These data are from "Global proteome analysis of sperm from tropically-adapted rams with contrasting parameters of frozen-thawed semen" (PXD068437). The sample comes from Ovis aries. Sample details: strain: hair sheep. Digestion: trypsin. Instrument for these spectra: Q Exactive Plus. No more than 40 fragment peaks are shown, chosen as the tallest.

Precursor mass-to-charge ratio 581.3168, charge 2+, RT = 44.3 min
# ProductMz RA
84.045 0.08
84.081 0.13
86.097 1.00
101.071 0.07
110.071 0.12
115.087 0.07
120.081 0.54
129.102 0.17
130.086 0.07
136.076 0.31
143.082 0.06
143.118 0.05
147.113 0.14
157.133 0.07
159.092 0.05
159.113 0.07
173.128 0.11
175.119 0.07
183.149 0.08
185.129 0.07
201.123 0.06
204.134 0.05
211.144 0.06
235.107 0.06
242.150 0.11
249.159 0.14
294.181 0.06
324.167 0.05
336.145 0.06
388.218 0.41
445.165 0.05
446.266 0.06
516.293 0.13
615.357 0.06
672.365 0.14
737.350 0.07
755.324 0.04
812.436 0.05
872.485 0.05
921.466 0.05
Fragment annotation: 147.113 = y1; 388.218 = y4; 672.365 = y7; 872.485 = y9; 143.082 = b2; 129.102 = y1-H2O; 130.086 = y1-NH3; 115.087 = a2; 173.128 = int. SI-CO; 183.149 = int. IP-CO; 201.123 = int. SI; 211.144 = int. IP; 235.107 = int. FS; 84.081 = immonium K-NH3; 86.097 = immonium L/I; 120.081 = immonium F
ID: AAFSIGNIPGSK, probability 99%
Elemental formula: C52H84N14O16 | Mass error: +0.1 ppm | Explained intensity: 62% | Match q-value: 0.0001 | Neutral mass: 1160.619 Da